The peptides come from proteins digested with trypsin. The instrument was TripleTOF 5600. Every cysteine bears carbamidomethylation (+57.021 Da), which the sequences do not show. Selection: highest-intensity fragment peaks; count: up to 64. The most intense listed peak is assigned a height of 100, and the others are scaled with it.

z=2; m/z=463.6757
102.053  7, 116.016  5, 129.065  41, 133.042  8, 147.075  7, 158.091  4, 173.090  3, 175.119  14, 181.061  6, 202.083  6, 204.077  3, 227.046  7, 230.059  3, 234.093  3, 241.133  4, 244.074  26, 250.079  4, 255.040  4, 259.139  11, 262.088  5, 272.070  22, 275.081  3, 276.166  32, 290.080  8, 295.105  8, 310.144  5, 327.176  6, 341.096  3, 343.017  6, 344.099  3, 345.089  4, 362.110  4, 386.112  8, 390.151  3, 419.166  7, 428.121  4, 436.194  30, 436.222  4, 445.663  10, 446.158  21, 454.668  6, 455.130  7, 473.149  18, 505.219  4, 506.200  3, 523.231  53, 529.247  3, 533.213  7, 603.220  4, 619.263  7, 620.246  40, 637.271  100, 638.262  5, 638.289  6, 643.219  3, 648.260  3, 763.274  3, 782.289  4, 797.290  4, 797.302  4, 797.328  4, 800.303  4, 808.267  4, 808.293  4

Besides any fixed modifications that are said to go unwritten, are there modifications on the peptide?
Negative.

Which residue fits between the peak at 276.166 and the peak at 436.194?
Subtraction gives 160.028, which matches the residue mass of cysteine (C) with carbamidomethylation (160.031).

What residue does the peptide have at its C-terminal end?
Arginine (R)

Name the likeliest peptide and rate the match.
ECNSCTR
Chance of being right: 0.99

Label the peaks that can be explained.
  175.119 y1 +R
  276.166 y2 +T
  436.194 y3 +C
  523.231 y4 +S
  637.271 y5 +N
  797.302 y6 +C
  290.080 b2 +EC
  158.091 y1-NH3
  259.139 y2-NH3
  419.166 y3-NH3
  505.219 y4-H2O
  506.200 y4-NH3
  619.263 y5-H2O
  620.246 y5-NH3
  390.151 y6-H2O(2+)
  272.070 b2-H2O
  386.112 b3-H2O
  473.149 b4-H2O
  262.088 a2
  454.668 prec-H2O(2+)
  202.083 int NS
  275.081 int CN
  344.099 int CNS-H2O
  362.110 int CNS
  133.042 C(cam) immonium